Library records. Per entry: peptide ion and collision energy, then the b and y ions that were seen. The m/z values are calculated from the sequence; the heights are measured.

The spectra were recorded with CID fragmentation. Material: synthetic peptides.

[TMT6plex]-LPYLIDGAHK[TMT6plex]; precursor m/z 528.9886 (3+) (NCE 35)
257.17 | 0.78 [y2^2+]
292.69 | 0.09 [y3^2+]
321.20 | 1.00 [y4^2+]
343.25 | 0.17 [b1]
376.28 | 0.62 [y1]
378.71 | 0.17 [y5^2+]
435.26 | 0.13 [y6^2+]
440.31 | 0.01 [b2]
513.33 | 0.54 [y2]
573.33 | 0.01 [y8^2+]
584.37 | 0.05 [y3]
603.37 | 0.23 [b3]
605.35 | 0.24 [b9^2+]
621.86 | 0.29 [y9^2+]
641.39 | 0.15 [y4]
716.45 | 0.67 [b4]
756.42 | 0.20 [y5]
829.54 | 0.11 [b5]
869.50 | 0.02 [y6]
944.57 | 0.31 [b6]
1001.59 | 0.05 [b7]
1072.62 | 0.14 [b8]

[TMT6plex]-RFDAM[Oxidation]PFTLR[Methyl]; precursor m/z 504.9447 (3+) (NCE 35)
189.13 | 0.09 [y1]
193.64 | 0.04 [b1^2+]
267.17 | 0.01 [b2^2+]
275.67 | 0.11 [y4^2+]
302.22 | 0.03 [y2]
324.69 | 1.00 [b3^2+]
360.21 | 0.12 [b4^2+]
386.27 | 0.01 [b1]
403.27 | 0.06 [y3]
433.72 | 0.11 [b5^2+]
490.75 | 0.07 [y8^2+]
550.33 | 0.05 [y4]
555.78 | 0.03 [b7^2+]
606.31 | 0.08 [b8^2+]
647.39 | 0.35 [y5]
648.37 | 0.19 [b3]
662.85 | 0.15 [b9^2+]
719.40 | 0.02 [b4]
794.42 | 0.01 [y6]
865.46 | 0.12 [y7]
866.44 | 0.07 [b5]

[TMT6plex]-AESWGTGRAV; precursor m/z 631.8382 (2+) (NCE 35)
189.12 | 0.01 [y2]
301.21 | 0.10 [b1]
345.22 | 0.01 [y3]
402.25 | 0.12 [y4]
430.25 | 0.35 [b2]
503.29 | 0.03 [y5]
517.28 | 0.18 [b3]
537.78 | 1.00 [b8^2+]
560.32 | 0.17 [y6]
573.30 | 0.22 [b9^2+]
703.36 | 0.18 [b4]
746.39 | 0.10 [y7]
760.38 | 0.16 [b5]
833.43 | 0.41 [y8]
861.43 | 0.15 [b6]
918.45 | 0.08 [b7]
962.47 | 0.15 [y9]

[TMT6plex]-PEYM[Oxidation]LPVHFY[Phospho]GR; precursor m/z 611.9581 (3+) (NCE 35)
175.12 | 0.02 [y1]
232.14 | 0.02 [y2]
311.62 | 0.02 [y4^2+]
380.15 | 1.00 [y5^2+]
429.69 | 0.04 [y6^2+]
456.27 | 0.23 [b2]
475.17 | 0.26 [y3]
478.21 | 0.76 [y7^2+]
534.75 | 0.11 [y8^2+]
606.82 | 0.01 [b8^2+]
619.33 | 0.29 [b3]
622.24 | 0.72 [y4]
680.35 | 0.09 [b9^2+]
689.80 | 0.14 [y10^2+]
754.33 | 0.02 [y11^2+]
759.30 | 0.67 [y5]
766.36 | 0.38 [b4]
801.87 | 0.03 [b10^2+]
830.38 | 0.16 [b11^2+]
858.37 | 0.16 [y6]
879.45 | 0.63 [b5]
955.42 | 0.45 [y7]
976.50 | 0.01 [b6]
1068.50 | 0.08 [y8]
1075.57 | 0.24 [b7]

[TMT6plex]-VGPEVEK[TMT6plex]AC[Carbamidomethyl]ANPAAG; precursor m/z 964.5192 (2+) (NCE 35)
315.17 | 0.02 [y4]
329.24 | 0.05 [b1]
386.26 | 0.03 [b2]
599.37 | 0.06 [b7^2+]
612.36 | 0.08 [b4]
634.88 | 0.05 [b8^2+]
711.42 | 0.04 [b5]
714.90 | 0.14 [b9^2+]
750.42 | 0.17 [b10^2+]
800.40 | 0.01 [y14^2+]
807.44 | 1.00 [b11^2+]
840.47 | 0.09 [b6]
855.97 | 0.24 [b12^2+]
891.48 | 0.77 [b13^2+]
927.00 | 0.29 [b14^2+]
1088.57 | 0.07 [y9]
1197.72 | 0.04 [b7]
1217.61 | 0.04 [y10]
1268.76 | 0.05 [b8]
1316.68 | 0.04 [y11]
1428.79 | 0.02 [b9]
1499.83 | 0.03 [b10]
1542.78 | 0.03 [y13]
1599.80 | 0.09 [y14]
1613.87 | 0.07 [b11]

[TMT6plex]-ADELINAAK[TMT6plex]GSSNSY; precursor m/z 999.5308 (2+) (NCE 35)
301.21 | 0.06 [b1]
416.23 | 0.69 [b2]
545.28 | 0.65 [b3]
557.22 | 0.01 [y5]
614.24 | 0.06 [y6]
658.36 | 0.85 [b4]
670.85 | 0.02 [y11^2+]
692.91 | 0.84 [b9^2+]
721.42 | 0.30 [b10^2+]
727.40 | 0.04 [y12^2+]
764.94 | 0.35 [b11^2+]
771.45 | 0.71 [b5]
808.46 | 0.25 [b12^2+]
865.48 | 0.99 [b13^2+]
885.49 | 0.61 [b6]
908.99 | 0.65 [b14^2+]
956.53 | 0.59 [b7]
971.50 | 0.55 [y7]
1027.56 | 0.35 [b8]
1042.54 | 0.54 [y8]
1113.57 | 0.47 [y9]
1227.62 | 1.00 [y10]
1340.70 | 0.46 [y11]
1384.82 | 0.16 [b9]
1441.84 | 0.04 [b10]
1453.78 | 0.31 [y12]
1528.87 | 0.01 [b11]
1582.83 | 0.53 [y13]
1697.85 | 0.16 [y14]

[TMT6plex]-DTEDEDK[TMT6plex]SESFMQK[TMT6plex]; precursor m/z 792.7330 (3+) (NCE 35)
345.20 | 0.06 [b1]
376.28 | 0.09 [y1]
504.33 | 0.06 [y2]
575.29 | 0.06 [b3]
635.37 | 0.10 [y3]
646.32 | 0.10 [b7^2+]
689.84 | 0.06 [b8^2+]
690.31 | 0.33 [b4]
721.91 | 1.00 [y8^2+]
754.36 | 0.21 [b9^2+]
779.42 | 0.09 [y9^2+]
782.44 | 0.03 [y4]
797.88 | 0.01 [b10^2+]
819.36 | 0.04 [b5]
843.94 | 0.49 [y10^2+]
869.48 | 0.17 [y5]
871.41 | 0.09 [b11^2+]
901.46 | 0.07 [y11^2+]
934.38 | 0.46 [b6]
936.93 | 0.06 [b12^2+]
965.98 | 0.03 [y12^2+]
998.52 | 0.03 [y6]
1000.96 | 0.10 [b13^2+]
1016.50 | 0.19 [y13^2+]
1085.55 | 0.07 [y7]

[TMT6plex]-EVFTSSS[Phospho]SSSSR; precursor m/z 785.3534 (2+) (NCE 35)
262.15 | 0.07 [y2]
345.63 | 0.05 [y6^2+]
349.18 | 0.11 [y3]
359.21 | 0.33 [b1]
389.14 | 0.05 [y7^2+]
432.66 | 0.01 [y8^2+]
436.22 | 0.06 [y4]
458.28 | 0.35 [b2]
483.18 | 0.03 [y9^2+]
523.25 | 0.99 [y5]
556.72 | 0.05 [y10^2+]
605.35 | 0.28 [b3]
606.25 | 0.11 [y11^2+]
690.25 | 1.00 [y6]
706.40 | 0.32 [b4]
777.28 | 0.84 [y7]
793.43 | 0.13 [b5]
864.31 | 0.14 [y8]
880.46 | 0.16 [b6]
965.36 | 0.14 [y9]
1047.46 | 0.03 [b7]
1112.43 | 0.15 [y10]
1211.49 | 0.13 [y11]
1221.52 | 0.01 [b9]
1395.59 | 0.14 [b11]

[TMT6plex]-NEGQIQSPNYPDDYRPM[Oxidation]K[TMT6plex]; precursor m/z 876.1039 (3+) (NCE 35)
470.27 | 1.00 [y5^2+]
473.26 | 0.18 [b2]
527.78 | 0.27 [y6^2+]
620.36 | 0.09 [y3]
633.82 | 0.18 [y8^2+]
658.34 | 0.27 [b4]
771.42 | 0.18 [b5]
772.37 | 0.09 [y10^2+]
820.90 | 0.18 [y11^2+]
864.42 | 0.09 [y12^2+]
899.48 | 0.27 [b6]
984.99 | 0.09 [y14^2+]
986.51 | 0.36 [b7]
1003.97 | 0.18 [b15^2+]
1077.53 | 0.27 [y16^2+]
1360.67 | 0.18 [b10]
1572.75 | 0.18 [b12]
1687.78 | 0.64 [b13]

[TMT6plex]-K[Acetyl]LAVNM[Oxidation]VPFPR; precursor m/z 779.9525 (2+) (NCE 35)
272.17 | 0.07 [y2]
399.26 | 0.06 [b5^2+]
400.28 | 1.00 [b1]
419.24 | 0.04 [y3]
472.78 | 0.16 [b6^2+]
488.26 | 0.05 [y8^2+]
513.36 | 0.54 [b2]
516.29 | 0.86 [y4]
522.31 | 0.02 [b7^2+]
570.84 | 0.01 [b8^2+]
580.32 | 0.01 [y10^2+]
584.40 | 0.48 [b3]
615.36 | 0.22 [y5]
644.37 | 0.05 [b9^2+]
683.47 | 0.44 [b4]
692.90 | 0.04 [b10^2+]
762.40 | 0.31 [y6]
797.51 | 0.27 [b5]
876.44 | 0.26 [y7]
944.54 | 0.22 [b6]
975.51 | 0.22 [y8]
1043.61 | 0.57 [b7]
1046.55 | 0.48 [y9]
1140.66 | 0.01 [b8]
1159.63 | 0.52 [y10]
1287.73 | 0.13 [b9]
1384.79 | 0.04 [b10]

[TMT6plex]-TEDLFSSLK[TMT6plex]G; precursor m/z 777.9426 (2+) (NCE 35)
331.22 | 0.07 [b1]
433.30 | 0.17 [y2]
434.26 | 0.02 [y6^2+]
460.26 | 0.19 [b2]
490.80 | 0.02 [y7^2+]
546.38 | 0.10 [y3]
575.29 | 1.00 [b3]
612.84 | 0.01 [y9^2+]
633.41 | 0.15 [y4]
688.37 | 0.73 [b4]
720.45 | 0.30 [y5]
740.43 | 0.74 [b9^2+]
835.44 | 0.20 [b5]
867.51 | 0.27 [y6]
922.47 | 0.11 [b6]
980.60 | 0.80 [y7]
1009.50 | 0.08 [b7]
1095.62 | 0.21 [y8]
1122.59 | 0.07 [b8]
1224.67 | 0.09 [y9]